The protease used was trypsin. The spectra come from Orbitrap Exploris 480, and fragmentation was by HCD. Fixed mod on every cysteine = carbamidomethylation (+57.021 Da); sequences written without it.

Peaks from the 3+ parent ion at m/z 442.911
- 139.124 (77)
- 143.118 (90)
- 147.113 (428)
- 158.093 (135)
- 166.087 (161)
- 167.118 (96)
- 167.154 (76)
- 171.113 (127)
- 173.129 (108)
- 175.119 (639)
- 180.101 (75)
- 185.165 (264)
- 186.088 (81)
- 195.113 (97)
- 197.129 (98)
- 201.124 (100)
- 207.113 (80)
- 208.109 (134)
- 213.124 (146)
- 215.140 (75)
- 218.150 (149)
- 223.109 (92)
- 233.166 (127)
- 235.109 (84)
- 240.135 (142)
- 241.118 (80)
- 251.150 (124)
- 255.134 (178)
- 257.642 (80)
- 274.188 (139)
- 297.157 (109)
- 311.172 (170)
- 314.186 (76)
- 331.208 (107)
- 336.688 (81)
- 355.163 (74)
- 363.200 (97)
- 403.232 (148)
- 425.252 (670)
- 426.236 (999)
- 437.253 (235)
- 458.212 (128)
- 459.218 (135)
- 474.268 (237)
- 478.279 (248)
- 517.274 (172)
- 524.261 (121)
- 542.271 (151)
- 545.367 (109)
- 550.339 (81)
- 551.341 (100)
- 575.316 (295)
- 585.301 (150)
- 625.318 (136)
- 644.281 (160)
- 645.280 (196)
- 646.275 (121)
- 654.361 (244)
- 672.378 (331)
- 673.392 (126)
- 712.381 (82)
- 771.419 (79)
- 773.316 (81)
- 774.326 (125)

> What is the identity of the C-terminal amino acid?
The residue is arginine (R).

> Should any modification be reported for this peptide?
No, there is none to report.

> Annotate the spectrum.
175.119 -> y1, 403.232 -> y3, 474.268 -> y4, 575.316 -> y5, 336.688 -> y6^2, 542.271 -> b5, 158.093 -> y1-NH3, 654.361 -> y6-H2O, 524.261 -> b5-H2O

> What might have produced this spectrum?
#1 FGHSLLPTAVER - 99%
Further peaks fit a co-eluting peptide: RWDADELYVR/3 at m/z 441.55, with 274.188 -> y2, 437.253 -> y3, 458.212 -> b3, 550.339 -> y4, 644.281 -> b5